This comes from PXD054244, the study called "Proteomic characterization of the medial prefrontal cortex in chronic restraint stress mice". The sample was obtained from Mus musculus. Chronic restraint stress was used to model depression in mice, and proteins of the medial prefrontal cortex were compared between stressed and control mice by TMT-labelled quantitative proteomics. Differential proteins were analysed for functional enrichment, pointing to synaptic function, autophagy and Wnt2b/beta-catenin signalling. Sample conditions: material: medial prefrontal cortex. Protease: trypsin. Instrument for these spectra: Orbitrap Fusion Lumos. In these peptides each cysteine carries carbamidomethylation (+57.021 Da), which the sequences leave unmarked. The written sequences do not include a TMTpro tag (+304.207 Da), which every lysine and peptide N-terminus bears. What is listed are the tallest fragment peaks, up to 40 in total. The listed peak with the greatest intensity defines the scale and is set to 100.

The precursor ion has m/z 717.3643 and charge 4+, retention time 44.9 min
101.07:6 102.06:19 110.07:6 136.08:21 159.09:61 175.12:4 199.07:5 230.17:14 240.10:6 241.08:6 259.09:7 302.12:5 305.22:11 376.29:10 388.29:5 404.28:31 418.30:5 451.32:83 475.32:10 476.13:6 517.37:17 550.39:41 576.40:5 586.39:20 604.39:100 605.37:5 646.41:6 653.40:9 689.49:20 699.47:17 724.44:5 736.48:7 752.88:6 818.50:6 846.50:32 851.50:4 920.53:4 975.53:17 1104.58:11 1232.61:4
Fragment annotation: 451.32 (y1), 550.39 (y2), 736.48 (y3), 851.50 (y4), 404.28 (b1), 475.32 (b2), 846.50 (b5), 975.53 (b6), 1104.58 (b7), 920.53 (y5-H2O), 376.29 (a1), 818.50 (a5), 241.08 (internal-EE-H2O), 259.09 (internal-EE), 302.12 (internal-DW), 101.07 (Q immonium), 102.06 (E immonium), 136.08 (Y immonium), 159.09 (W immonium), 305.22 (cleaved tag)
What it could be:
1. VAELEEEQSQGSSSYSDWVK | 0.99
Molecular formula: C112[13C]14H194N26[15N]4O45 | Calculated mass: 2865.4165 Da | Mass error: +4.0 ppm | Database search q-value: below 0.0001 | Measured neutral mass: 2865.428 Da